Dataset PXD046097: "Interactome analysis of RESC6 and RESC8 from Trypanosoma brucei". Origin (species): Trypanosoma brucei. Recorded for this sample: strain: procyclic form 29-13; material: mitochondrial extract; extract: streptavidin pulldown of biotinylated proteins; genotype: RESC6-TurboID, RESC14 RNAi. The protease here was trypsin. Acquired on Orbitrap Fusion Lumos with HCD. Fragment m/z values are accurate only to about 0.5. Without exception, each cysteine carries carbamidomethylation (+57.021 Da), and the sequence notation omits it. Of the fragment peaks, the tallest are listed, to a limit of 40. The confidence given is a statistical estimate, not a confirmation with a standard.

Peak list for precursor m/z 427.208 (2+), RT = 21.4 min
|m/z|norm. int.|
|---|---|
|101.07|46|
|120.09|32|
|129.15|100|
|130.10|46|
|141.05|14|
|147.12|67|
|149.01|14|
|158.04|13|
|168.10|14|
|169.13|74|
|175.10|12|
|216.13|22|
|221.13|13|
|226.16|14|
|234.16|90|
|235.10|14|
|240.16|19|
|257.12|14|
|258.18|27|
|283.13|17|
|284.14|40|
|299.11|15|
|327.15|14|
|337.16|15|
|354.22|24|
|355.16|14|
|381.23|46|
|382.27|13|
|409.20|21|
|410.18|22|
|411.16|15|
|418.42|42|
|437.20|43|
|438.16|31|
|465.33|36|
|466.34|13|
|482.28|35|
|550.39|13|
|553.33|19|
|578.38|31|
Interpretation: QGDATFSK
Reliability: very high
Modified residues: none; Chemical formula: C36H56N10O14; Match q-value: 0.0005; Source protein: Uncharacterized protein (Tb10.26.0630, Q389K6); Residues: 189-196; Observed mass: 852.401 Da; Order not shown by the fragments: Q1-D3
Fragment assignments: {"a1": 101.07, "Imm-F": 120.09, "y1-H2O": 129.15, "y1": 147.12, "a2": 158.04, "b2-H2O": 168.10, "y2-H2O": 216.13, "y2": 234.16, "b3-H2O": 283.13, "b3-NH3": 284.14, "b4-H2O or y7-H2O++": 354.22, "y3": 381.23, "y3 isotope": 382.27, "parent-H2O++": 418.42, "y4": 482.28, "y5": 553.33}